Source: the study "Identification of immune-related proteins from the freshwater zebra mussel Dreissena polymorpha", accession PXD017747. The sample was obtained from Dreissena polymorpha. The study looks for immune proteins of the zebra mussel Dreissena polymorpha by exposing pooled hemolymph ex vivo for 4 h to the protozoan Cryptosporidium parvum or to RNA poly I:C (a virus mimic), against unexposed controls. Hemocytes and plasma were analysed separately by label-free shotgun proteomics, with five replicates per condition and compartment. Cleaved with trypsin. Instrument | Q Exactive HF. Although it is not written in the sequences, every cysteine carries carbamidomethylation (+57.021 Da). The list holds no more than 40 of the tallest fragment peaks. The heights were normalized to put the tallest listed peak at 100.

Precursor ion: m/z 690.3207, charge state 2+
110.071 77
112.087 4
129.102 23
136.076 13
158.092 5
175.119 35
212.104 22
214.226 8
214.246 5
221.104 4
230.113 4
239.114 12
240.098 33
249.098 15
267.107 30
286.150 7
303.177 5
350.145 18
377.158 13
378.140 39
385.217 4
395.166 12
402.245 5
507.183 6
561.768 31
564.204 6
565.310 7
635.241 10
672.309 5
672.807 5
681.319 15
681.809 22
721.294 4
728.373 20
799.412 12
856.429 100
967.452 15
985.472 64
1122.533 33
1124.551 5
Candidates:
  QEHEGAYYVQR (prob. 99%)
Chemical formula: C60H86N18O20
Monoisotopic mass: 1378.6266 Da
Bond coverage: 9 of 10
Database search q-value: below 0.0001
Species: Dreissena polymorpha
Stretches of unproven order: Q1-E2
Fragment annotation:
175.12  y1
303.18  y2
402.25  y3
565.31  y4
728.37  y5
799.41  y6
856.43  y7
985.47  y8
1122.53  y9
561.77  y9^2+
395.17  b3
158.09  y1-NH3
286.15  y2-NH3
385.22  y3-NH3
240.10  b2-H2O
377.16  b3-H2O
378.14  b3-NH3
507.18  b4-NH3
564.20  b5-NH3
635.24  b6-NH3
230.11  a2
681.32  precursor-H2O^2+
681.81  precursor-NH3^2+
239.11  internal-EH-CO
249.10  internal-EH-H2O
267.11  internal-EH
110.07  H immonium
112.09  R-NH3 immonium
136.08  Y immonium